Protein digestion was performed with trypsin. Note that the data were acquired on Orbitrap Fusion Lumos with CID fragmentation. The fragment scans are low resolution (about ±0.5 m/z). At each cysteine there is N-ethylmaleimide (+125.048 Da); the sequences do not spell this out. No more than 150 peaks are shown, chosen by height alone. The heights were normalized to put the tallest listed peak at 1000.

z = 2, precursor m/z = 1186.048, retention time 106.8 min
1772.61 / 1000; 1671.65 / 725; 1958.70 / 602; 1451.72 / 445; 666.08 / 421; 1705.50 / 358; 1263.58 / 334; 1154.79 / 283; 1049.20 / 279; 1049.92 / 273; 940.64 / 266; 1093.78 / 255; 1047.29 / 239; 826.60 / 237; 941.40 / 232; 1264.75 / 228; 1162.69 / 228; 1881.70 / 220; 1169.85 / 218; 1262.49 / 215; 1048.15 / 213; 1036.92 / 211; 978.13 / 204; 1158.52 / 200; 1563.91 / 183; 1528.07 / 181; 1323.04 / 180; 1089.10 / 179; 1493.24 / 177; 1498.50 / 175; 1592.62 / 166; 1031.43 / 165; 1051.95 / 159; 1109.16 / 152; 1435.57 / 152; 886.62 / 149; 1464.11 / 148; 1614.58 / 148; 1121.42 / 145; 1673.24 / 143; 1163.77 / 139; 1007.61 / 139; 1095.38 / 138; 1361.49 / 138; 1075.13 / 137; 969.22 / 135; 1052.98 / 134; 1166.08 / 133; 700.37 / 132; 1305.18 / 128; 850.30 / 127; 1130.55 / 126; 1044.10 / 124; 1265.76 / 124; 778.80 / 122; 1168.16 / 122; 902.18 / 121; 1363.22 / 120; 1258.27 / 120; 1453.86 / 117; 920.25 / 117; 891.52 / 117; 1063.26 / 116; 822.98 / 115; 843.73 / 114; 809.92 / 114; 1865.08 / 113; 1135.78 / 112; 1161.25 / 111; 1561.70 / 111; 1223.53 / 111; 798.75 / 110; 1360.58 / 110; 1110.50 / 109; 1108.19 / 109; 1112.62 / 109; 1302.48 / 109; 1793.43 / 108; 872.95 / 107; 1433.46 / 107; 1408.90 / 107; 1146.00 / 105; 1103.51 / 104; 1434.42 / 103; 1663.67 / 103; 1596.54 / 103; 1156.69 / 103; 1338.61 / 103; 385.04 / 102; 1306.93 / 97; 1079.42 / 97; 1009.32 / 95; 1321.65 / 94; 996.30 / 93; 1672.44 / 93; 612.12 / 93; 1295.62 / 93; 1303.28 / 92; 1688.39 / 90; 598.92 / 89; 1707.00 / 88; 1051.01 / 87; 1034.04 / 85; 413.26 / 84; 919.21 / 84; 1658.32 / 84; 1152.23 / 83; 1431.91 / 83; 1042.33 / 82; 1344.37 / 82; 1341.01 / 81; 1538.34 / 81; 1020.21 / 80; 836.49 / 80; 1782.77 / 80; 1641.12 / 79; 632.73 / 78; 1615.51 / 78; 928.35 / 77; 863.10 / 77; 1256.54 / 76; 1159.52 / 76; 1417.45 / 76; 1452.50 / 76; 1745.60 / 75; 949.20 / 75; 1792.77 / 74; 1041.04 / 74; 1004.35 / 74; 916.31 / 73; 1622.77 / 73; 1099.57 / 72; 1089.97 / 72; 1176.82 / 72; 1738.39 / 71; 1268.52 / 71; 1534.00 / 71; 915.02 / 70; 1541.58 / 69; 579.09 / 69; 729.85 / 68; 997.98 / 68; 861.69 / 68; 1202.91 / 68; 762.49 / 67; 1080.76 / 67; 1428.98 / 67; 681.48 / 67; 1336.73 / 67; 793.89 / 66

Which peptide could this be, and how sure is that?
1) GQQVWTGYCDEEALSLGVYK (99%)

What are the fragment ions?
579.09 y5
666.08 y6
850.30 y8
1223.53 y11
612.12 y11(2+)
1451.72 y12
1614.58 y13
1671.65 y14
836.49 y14(2+)
1772.61 y15
1958.70 y16
700.37 b6
920.25 b8
1263.58 b10
1592.62 b13
1705.50 b14
1792.77 b15
902.18 b8-H2O
385.04 a4
1176.82 parent-H2O(2+)
1264.75 b10 M+1
1615.51 y13 M+1

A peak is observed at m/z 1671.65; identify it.
The signal at m/z 1671.65 is annotated y14: the last 14 residues (GYCDEEALSLGVYK), charge 1+.

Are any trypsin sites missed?
No, none.